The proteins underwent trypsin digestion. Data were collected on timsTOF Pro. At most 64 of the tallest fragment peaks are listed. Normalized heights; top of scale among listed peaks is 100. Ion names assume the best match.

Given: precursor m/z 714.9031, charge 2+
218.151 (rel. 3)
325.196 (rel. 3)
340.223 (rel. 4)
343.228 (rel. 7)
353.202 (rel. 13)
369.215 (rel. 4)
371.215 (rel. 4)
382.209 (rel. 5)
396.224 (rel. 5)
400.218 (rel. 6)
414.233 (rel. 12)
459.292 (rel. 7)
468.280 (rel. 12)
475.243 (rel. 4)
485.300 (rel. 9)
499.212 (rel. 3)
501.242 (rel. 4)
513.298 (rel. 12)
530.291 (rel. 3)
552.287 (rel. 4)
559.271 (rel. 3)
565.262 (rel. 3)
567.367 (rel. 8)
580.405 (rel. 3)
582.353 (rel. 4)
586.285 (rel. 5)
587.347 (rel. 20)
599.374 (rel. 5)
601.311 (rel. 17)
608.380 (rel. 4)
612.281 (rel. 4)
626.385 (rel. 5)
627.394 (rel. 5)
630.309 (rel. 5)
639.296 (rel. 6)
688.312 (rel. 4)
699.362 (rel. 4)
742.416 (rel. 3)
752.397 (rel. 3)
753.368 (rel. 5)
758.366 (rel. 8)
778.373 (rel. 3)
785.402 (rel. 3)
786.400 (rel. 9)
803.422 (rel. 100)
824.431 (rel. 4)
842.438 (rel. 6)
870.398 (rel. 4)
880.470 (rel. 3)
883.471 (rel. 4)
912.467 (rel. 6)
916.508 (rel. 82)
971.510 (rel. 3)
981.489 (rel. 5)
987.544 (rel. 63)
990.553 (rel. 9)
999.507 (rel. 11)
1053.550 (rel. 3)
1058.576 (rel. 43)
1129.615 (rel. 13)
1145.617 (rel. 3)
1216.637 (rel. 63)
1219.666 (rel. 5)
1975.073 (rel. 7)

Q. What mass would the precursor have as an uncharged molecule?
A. Subtract 1.00728 from the m/z and multiply the result by 2: 1427.792 Da.

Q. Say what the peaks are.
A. 218.151 = y2; 459.292 = y4; 587.347 = y5; 803.422 = y7; 916.508 = y8; 987.544 = y9; 1058.576 = y10; 1129.615 = y11; 1216.637 = y12; 513.298 = b6; 626.385 = b7; 699.362 = y6-NH3; 785.402 = y7-H2O; 786.400 = y7-NH3; 608.380 = b7-H2O

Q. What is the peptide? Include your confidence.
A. VISAAALSEQQLAK
Match probability: 99%
Other contenders: nothing close